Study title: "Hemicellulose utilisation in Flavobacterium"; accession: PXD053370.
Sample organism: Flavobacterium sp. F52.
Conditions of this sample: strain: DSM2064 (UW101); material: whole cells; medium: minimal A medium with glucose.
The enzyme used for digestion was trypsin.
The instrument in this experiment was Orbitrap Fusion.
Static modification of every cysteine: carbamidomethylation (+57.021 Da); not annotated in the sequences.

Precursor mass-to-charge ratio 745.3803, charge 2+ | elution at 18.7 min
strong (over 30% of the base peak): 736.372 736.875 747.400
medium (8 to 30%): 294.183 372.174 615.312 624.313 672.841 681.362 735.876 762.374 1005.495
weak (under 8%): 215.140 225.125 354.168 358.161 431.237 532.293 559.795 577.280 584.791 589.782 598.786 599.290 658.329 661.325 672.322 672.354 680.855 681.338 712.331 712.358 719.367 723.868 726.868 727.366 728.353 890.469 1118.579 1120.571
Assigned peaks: 215.14 a2, 225.13 b2-H2O, 294.18 y2, 354.17 b3-H2O, 358.16 internal EID, 372.17 b3, 431.24 y3, 532.29 y4, 559.80 y9^2+, 589.78 b10-H2O^2+, 598.79 b10^2+, 599.29 b10^2+ isotope, 615.31 y10-H2O^2+, 624.31 y10^2+, 661.33 y5, 672.32 b11^2+, 680.86 y11^2+, 736.37 precursor-H2O^2+, 736.88 precursor-H2O^2+ isotope, 762.37 y6, 890.47 y7, 1005.50 y8, 1118.58 y9
Possible sequences:
- EIEIDKTETHFK	almost certain
Elemental formula: C66H104N16O23
Calculated monoisotopic mass: 1488.7460 Da
Precursor mass error: +0.0 ppm
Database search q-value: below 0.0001